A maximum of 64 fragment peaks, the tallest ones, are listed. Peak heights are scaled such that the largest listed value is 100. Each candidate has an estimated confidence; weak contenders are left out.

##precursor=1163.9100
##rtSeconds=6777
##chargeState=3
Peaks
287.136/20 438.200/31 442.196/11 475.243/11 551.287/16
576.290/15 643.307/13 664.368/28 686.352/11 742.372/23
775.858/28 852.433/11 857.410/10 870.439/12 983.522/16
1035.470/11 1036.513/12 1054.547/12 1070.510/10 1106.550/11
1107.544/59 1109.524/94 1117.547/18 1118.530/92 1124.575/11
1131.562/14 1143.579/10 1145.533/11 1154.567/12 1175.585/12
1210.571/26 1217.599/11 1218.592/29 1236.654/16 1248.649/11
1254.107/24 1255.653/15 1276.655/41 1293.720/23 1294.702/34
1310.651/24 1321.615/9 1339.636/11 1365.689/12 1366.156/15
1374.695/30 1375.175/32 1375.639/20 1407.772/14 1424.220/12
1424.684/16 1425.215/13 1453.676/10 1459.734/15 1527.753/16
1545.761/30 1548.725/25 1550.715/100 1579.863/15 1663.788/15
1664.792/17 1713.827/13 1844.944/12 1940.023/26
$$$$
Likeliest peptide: SAQLGDAVQLASLPPAGDILPNETPC[Carbamidomethyl]YITGWGR and a sodium ion in place of a proton (+21.982 Da), position not fixed by the fragments, 90%
Protein: Chymotrypsin-like elastase family member 3B (CELA3B, P08861); Residues: 132-164; Organism: Homo sapiens; Precursor neutral mass: 3488.708 Da
Fragment matches: 1550.715 y13, 1109.524 y9, 1118.530 y20(2+), 1545.761 y29(2+), 1374.695 y25(2+), 1218.592 y22(2+), 775.858 y13(2+), 1210.571 y10, 1940.023 b20, 1254.107 y23(2+), 1310.651 y24(2+), 742.372 b8, 287.136 b3, 1664.792 y14 iso1, 983.522 b10, 1236.654 b13-H2O, 576.290 y5, 1366.156 y25-NH3(2+), 1459.734 y27(2+), 1663.788 y14, 643.307 b7, 1713.827 b18, 1054.547 b11, 1424.220 y26(2+), 870.439 b9, 1365.689 y25-H2O(2+), 1124.575 b12-NH3, 442.196 PNET internal, 852.433 y7, 475.243 y4, 1453.676 y12, 1321.615 y11-H2O

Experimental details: Proteolytic enzyme: trypsin.